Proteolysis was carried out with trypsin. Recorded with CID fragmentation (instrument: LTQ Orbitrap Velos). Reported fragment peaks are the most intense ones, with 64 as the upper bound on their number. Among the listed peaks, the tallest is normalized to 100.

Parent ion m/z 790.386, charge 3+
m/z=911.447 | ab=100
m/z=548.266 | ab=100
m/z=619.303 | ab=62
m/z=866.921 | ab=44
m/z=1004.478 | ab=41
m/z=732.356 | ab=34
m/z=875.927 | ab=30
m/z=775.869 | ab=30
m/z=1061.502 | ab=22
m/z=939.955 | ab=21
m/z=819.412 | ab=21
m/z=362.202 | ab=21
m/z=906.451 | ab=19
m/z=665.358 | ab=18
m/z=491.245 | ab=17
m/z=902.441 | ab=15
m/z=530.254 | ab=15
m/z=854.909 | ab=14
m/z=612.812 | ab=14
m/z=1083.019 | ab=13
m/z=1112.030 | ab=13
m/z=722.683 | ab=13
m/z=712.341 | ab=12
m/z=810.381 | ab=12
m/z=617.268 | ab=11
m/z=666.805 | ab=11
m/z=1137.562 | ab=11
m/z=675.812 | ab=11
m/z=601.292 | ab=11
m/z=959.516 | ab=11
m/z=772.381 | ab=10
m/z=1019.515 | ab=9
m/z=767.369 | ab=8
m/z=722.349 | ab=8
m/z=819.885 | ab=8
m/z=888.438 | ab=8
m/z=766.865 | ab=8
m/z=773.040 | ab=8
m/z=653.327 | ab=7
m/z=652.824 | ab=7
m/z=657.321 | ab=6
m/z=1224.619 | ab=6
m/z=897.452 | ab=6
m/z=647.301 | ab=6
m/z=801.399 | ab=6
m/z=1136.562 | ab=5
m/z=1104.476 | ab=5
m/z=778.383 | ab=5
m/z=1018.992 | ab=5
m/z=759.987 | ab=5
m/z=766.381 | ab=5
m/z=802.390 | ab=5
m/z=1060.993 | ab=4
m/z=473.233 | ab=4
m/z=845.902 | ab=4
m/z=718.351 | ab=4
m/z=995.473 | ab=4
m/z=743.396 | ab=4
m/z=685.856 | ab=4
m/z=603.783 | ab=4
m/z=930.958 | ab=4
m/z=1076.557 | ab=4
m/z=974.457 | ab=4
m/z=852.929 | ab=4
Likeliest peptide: VSSSMSDKAEALSGISSLAGENTK
Certainty: very likely
Other candidates: none found
Modified residues: none
Molecular formula: C96H165N27O40S
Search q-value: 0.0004
Peak identities: 362.202 y3+, 491.245 y4+, 548.266 y5+, 619.303 y6+, 819.412 y8+, 906.451 y9+, 1076.557 y11+, 603.783 b12++, 647.301 b13++, 675.812 b14++, 732.356 b15++, 775.869 b16++, 875.927 b18++, 911.447 b19++, 939.955 b20++, 1004.478 b21++, 1061.502 b22++, 1112.030 b23++, 473.233 y4-H2O+, 530.254 y5-H2O+, 601.292 y6-H2O+, 802.390 y8-NH3+, 888.438 y9-H2O+, 665.358 y14-H2O++, 1083.019 y22-H2O++, 666.805 b14-H2O++, 766.865 b16-H2O++, 810.381 b17-H2O++, 866.921 b18-H2O++, 902.441 b19-H2O++, 930.958 b20-H2O++, 995.473 b21-H2O++, 767.369 b16-H2O++ iso1